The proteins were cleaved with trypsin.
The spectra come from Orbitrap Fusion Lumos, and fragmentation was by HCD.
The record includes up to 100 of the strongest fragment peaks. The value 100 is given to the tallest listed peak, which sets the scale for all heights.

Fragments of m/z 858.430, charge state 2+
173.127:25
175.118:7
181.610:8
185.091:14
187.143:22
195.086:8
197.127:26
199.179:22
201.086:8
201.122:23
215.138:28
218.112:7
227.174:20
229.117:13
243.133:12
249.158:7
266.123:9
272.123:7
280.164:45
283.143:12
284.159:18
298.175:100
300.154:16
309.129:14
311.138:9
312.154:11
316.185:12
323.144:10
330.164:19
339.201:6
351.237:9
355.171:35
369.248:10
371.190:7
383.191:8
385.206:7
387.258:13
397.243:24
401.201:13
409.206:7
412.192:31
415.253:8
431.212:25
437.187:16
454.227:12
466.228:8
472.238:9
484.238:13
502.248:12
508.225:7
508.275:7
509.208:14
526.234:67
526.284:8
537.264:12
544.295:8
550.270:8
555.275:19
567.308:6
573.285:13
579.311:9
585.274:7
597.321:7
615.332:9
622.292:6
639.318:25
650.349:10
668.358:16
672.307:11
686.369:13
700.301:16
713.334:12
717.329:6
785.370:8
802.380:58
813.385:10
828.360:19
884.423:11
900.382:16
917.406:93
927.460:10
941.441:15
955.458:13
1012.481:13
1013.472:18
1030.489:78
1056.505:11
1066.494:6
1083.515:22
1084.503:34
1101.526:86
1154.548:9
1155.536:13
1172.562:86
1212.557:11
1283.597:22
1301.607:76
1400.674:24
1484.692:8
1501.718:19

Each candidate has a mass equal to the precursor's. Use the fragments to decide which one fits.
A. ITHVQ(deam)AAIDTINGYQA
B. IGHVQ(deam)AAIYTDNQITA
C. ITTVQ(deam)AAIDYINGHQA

ITTVQ(deam)AAIDYINGHQA, candidate C.

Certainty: 99%
What each peak is: 173.127 [TV-CO internal], 187.143 [a2], 195.086 [GH internal], 197.127 [b2-H2O], 201.086 [y2-NH3], 201.122 [TV internal], 215.138 [b2], 218.112 [y2], 229.117 [VQ(deam) internal], 266.123 [HQ internal], 272.123 [Q(deam)AA internal], 298.175 [b3-H2O], 300.154 [VQ(deam)A internal], 309.129 [NGH internal], 312.154 [TVQ(deam)-H2O internal], 316.185 [b3], 323.144 [GHQ internal], 330.164 [TVQ(deam) internal], 355.171 [y3], 371.190 [VQ(deam)AA internal], 385.206 [Q(deam)AAI internal], 387.258 [a4], 397.243 [b4-H2O], 401.201 [TVQ(deam)A internal], 412.192 [y4], 415.253 [b4], 431.212 [TTVQ(deam) internal], 437.187 [NGHQ internal], 509.208 [y5-NH3], 526.234 [y5], 526.284 [b5-H2O], 544.295 [b5], 597.321 [b6-H2O], 615.332 [b6], 622.292 [y6-NH3], 639.318 [y6], 668.358 [b7-H2O], 686.369 [b7], 802.380 [y7], 900.382 [y8-NH3], 917.406 [y8], 1012.481 [y9-H2O], 1013.472 [y9-NH3], 1030.489 [y9], 1083.515 [y10-H2O], 1084.503 [y10-NH3], 1101.526 [y10], 1154.548 [y11-H2O], 1155.536 [y11-NH3], 1172.562 [y11], 1283.597 [y12-H2O], 1301.607 [y12], 1400.674 [y13], 1484.692 [y14-NH3], 1501.718 [y14]